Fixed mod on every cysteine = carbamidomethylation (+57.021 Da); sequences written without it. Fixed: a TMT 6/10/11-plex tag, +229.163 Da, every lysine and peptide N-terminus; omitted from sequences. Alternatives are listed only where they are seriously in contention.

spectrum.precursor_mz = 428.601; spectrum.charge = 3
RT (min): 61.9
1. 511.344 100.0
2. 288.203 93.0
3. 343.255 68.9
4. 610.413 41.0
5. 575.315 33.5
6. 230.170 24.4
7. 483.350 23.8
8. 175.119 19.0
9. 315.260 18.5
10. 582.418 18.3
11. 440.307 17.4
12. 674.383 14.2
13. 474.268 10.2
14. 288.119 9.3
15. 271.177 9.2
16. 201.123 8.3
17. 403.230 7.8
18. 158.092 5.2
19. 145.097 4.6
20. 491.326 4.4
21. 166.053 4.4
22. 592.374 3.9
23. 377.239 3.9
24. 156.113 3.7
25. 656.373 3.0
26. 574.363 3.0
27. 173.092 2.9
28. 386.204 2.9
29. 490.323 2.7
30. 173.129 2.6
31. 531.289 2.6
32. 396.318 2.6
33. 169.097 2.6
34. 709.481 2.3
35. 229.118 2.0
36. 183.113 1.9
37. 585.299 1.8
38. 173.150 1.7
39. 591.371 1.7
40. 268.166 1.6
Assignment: LPAVVTADLR (very high, 99%)
Mods: only the fixed ones | Calculated mass: 1282.7812 Da | Order not fixed by the main ion series: none
Matched peaks: 145.097 = int. TA-CO, 158.092 = y1-NH3+, 169.097 = int. PA, 173.092 = int. TA, 173.129 = int. VT-CO, 175.119 = y1+, 183.113 = int. VT-H2O, 201.123 = int. VT, 229.118 = int. DL, 230.170 = whole tag, 268.166 = int. PAV, 271.177 = y2-NH3+, 288.119 = int. TAD, 288.203 = y2+, 315.260 = a1+, 343.255 = b1+, 386.204 = y3-NH3+, 403.230 = y3+, 440.307 = b2+, 474.268 = y4+, 483.350 = a3+, 511.344 = b3+, 575.315 = y5+, 582.418 = a4+, 610.413 = b4+, 656.373 = y6-H2O+, 674.383 = y6+, 709.481 = b5+

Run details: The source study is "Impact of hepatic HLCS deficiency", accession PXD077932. Species sampled: Mus musculus. Recorded for this sample: run type: fraction series; material: liver; genotype: Hlcs floxed; time: 24 h fasted; tmt mix: eGFP-injected control and iCre-injected Hlcs liver knockout; fraction: 9. Proteins were cut into peptides with trypsin. Instrument and fragmentation method: Orbitrap Fusion Lumos, HCD.